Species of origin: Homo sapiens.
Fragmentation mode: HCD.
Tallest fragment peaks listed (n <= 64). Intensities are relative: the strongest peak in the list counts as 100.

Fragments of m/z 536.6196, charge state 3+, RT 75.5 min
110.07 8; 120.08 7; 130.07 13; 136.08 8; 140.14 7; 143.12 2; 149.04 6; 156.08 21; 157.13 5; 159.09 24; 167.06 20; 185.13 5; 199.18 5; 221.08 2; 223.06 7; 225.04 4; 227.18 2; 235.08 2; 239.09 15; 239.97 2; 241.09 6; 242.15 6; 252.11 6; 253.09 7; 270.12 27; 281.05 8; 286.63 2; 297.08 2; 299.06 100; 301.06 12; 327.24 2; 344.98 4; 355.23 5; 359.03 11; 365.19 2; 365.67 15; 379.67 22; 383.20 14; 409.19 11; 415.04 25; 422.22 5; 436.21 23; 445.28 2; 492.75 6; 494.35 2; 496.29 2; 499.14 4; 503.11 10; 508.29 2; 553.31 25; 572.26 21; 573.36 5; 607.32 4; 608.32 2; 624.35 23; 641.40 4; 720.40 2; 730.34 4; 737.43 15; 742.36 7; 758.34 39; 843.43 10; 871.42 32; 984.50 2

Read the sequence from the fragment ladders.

The precursor at m/z 536.6196, charge 3+, has a neutral mass of 1606.837 Da.

Take water plus a proton (19.018) as the start and read the y series from the C-terminus:
y1 156.08: +137.06 = H
y2 270.12: +114.04 = N
y3 383.20: +113.08 = L/I
y4 496.29: +113.09 = L/I
y5 553.31: +57.02 = G
y6 624.35: +71.04 = A
y7 737.43: +113.08 = L/I
Step from the final y ion to the whole peptide (MH+): 870.41 = a gap, not read here

Starting from a proton (1.007), the b series reads from the N-terminus:
b? 409.19: +408.18 = a gap, not read here
b? 572.26: +163.07 = Y
b? 758.34: +186.08 = W
b? 871.42: +113.08 = L/I
b? 984.50: +113.08 = L/I

Together the steps give [gap 408.18]YWLLAGLLNH, with each open stretch written as its mass. L stands for leucine or isoleucine, which have the same mass.

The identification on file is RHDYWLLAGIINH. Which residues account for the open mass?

RHD accounts for the 408.18 gap (calc. 408.187).
The whole peptide comes to 1606.837 Da, against 1606.837 measured.

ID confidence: high
Assigned peaks:
110.07,H immonium
136.08,Y immonium
156.08,y1
157.13,int. LA-CO
159.09,W immonium
185.13,int. LA
199.18,int. LL-CO
227.18,int. LL
242.15,int. LAG
252.11,y2-H2O
253.09,y2-NH3
270.12,y2
286.63,b4^2
355.23,int. LLAG
365.19,y3-H2O
379.67,b5^2
383.20,y3
409.19,b3
436.21,b6^2
492.75,b7^2
496.29,y4
553.31,y5
572.26,b4
607.32,y6-NH3
624.35,y6
720.40,y7-NH3
730.34,a5
737.43,y7
758.34,b5
843.43,a6
871.42,b6
984.50,b7